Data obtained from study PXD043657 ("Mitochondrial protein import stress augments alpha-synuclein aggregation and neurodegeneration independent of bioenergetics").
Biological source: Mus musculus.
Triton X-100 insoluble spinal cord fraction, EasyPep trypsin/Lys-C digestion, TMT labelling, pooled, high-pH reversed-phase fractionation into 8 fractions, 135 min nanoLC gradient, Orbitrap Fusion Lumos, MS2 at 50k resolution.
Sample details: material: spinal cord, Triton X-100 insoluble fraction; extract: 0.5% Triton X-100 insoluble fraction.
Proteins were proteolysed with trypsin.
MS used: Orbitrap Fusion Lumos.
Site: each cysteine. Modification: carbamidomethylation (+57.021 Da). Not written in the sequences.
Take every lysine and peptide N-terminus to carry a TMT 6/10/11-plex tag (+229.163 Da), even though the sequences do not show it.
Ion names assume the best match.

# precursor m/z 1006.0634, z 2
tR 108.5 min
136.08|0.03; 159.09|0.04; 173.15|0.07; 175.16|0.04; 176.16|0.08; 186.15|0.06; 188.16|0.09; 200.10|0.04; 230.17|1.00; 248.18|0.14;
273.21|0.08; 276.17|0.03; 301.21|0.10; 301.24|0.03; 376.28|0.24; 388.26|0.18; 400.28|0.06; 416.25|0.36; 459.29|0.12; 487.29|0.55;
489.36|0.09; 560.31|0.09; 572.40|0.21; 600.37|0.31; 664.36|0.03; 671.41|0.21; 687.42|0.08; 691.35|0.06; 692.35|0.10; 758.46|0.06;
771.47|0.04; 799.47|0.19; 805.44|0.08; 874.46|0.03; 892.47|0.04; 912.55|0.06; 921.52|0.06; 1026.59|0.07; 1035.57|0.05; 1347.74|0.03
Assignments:
y1 +K	376.28
y2 +L	489.36
b1 +W	416.25
b2 +A	487.29
b3 +I	600.37
b4 +A	671.41
b5 +Q	799.47
b6 +L	912.55
b7 +N	1026.59
y3-CH4SO	572.40
y4-CH4SO	687.42
y5-CH4SO	758.46
y5-NH3	805.44
y6-CH4SO	921.52
y7-CH4SO	1035.57
y10-CH4SO	1347.74
a1	388.26
a2	459.29
a5	771.47
internal AQ	200.10
imm. Y	136.08
imm. W	159.09
tag ion	230.17
Leading candidate: WAIAQLNYADM(+15.99)LK
Confidence: 99%
Monoisotopic mass: 2010.1014 Da
Precursor error: +5.4 ppm
Intensity explained: 78%
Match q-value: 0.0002
Protein match: Cytoplasmic dynein 1 heavy chain 1 (Dync1h1, Q9JHU4)
Residues: 3393-3405
Protein's organism: Mus musculus
Measured neutral mass: 2010.112 Da